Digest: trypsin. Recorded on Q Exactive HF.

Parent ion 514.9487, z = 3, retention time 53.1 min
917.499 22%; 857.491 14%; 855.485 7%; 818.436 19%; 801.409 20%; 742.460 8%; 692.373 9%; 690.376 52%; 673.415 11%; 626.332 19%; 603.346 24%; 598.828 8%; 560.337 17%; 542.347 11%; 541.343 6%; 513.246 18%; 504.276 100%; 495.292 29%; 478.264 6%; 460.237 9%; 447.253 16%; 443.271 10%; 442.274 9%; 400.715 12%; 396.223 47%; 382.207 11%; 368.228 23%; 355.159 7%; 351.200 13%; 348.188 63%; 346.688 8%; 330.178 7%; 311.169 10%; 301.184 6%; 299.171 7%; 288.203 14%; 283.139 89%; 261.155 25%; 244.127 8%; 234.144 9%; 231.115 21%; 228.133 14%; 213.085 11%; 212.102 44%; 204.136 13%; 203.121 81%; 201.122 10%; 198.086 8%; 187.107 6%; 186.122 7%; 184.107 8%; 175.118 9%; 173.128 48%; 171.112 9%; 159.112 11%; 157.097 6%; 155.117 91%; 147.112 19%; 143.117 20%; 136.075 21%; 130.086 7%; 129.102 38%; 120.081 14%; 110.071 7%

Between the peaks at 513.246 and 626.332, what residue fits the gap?
That is a gap of 113.086, so it matches leucine or isoleucine (L/I) (residue mass 113.084).

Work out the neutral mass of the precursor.
1541.824 Da [(m/z − 1.00728) × 3].

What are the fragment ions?
147.11	y1 +K
204.14	y2 +G
261.16	y3 +G
348.19	y4 +S
447.25	y5 +V
504.28	y6 +G
603.35	y7 +V
690.38	y8 +S
818.44	y9 +Q
917.50	y10 +V
231.12	b2 +VM
513.25	b5 +PNA
626.33	b6 +I
129.10	y1-H2O
130.09	y1-NH3
186.12	y2-H2O
187.11	y2-NH3
244.13	y3-NH3
330.18	y4-H2O
801.41	y9-NH3
400.72	y9-H2O++
203.12	a2
157.10	int(VG)
184.11	int(PN-CO)
212.10	int(PN)
228.13	int(VQ)
283.14	int(PNA)
299.17	int(NAI)
396.22	int(PNAI)
495.29	int(PNAIV)

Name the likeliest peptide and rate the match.
VMPNAIVQSVGVSGGK (near certain)

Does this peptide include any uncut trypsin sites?
No missed cleavages.